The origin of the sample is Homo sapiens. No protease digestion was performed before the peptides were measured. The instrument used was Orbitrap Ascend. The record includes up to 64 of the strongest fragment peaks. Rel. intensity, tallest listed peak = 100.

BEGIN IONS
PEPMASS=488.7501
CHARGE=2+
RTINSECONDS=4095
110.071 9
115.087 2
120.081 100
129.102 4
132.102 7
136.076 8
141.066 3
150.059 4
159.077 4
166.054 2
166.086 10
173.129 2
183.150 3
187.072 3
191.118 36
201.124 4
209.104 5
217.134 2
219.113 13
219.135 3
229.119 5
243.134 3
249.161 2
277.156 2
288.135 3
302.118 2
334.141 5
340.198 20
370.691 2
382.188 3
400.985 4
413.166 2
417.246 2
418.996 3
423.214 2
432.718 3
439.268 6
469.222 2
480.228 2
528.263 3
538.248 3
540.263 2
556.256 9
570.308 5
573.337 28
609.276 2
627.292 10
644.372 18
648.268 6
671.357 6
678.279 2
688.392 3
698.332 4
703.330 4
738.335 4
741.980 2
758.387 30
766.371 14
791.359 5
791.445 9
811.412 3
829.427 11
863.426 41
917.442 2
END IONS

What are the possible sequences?
1. FASTMVHAL: very high, 99%

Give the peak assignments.
110.07 = Imm-H, 120.08 = Imm-F, 132.10 = y1, 141.07 = int. AS-H2O, 159.08 = int. AS, 191.12 = a2, 209.10 = int. HA, 219.11 = b2, 288.14 = b3-H2O, 340.20 = y3, 370.69 = y7-H2O^2+, 439.27 = y4, 469.22 = int. TMVH, 570.31 = y5, 671.36 = y6, 758.39 = y7, 811.41 = y8-H2O, 829.43 = y8